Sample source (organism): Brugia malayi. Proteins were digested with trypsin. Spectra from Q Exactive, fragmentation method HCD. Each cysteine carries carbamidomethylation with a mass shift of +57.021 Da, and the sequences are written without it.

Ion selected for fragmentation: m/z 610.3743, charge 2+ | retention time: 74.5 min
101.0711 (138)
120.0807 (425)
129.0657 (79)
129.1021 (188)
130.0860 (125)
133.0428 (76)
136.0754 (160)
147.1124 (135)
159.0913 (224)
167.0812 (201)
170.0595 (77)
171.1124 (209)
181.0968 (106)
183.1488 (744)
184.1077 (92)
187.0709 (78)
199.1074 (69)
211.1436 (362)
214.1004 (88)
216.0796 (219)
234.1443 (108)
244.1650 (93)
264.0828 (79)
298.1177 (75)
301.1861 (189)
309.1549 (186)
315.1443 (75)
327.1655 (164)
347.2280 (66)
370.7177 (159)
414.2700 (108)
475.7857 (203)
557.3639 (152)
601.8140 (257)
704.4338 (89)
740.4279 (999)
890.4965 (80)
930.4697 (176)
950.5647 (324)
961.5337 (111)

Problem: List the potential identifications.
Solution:
#1 LGVPIPTQIGPK 99%

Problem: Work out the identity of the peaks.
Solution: 740.4279 -> y_7; 950.5647 -> y_9; 171.1124 -> b_2; 475.7857 -> y_9^2; 301.1861 -> y_3; 129.1021 -> y_1-18; 309.1549 -> PTQ-18 internal; 327.1655 -> PTQ internal; 370.7177 -> y_7^2; 101.0711 -> immonium Q; 147.1124 -> y_1; 130.0860 -> y_1-17; 414.2700 -> y_4; 244.1650 -> y_2

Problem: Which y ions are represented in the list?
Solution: y1, y2, y3, y4, y7 and y9.

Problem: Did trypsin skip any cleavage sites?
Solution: There are none.

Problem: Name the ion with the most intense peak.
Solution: The ion observed at m/z 740.4279 is y_7. It represents the last 7 residues (PTQIGPK), charge 1+.